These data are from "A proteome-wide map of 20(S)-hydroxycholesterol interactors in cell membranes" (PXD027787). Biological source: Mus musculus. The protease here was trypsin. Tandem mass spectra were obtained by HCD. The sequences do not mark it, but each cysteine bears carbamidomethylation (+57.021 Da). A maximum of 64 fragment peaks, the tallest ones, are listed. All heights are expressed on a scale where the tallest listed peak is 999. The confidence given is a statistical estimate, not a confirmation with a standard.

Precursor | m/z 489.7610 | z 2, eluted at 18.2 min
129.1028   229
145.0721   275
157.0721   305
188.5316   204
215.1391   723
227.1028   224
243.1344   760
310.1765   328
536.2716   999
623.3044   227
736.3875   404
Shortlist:
#1 IEISPEYK | 99%
Mods: none; Formula: C45H71N9O15; Monoisotopic mass: 977.5070 Da; Mass error: +0.5 ppm; Share of listed intensity explained: 83%; Cleavages seen: 4 of 7; Residues the ladder does not order: I1-E2, P5-E6, Y7-K8
Interpreted peaks:
536.2716 y4+
243.1344 b2+
215.1391 a2+
736.3875 y6+
310.1765 y2+
129.1028 y1-H2O+
623.3044 y5+
227.1028 internal PE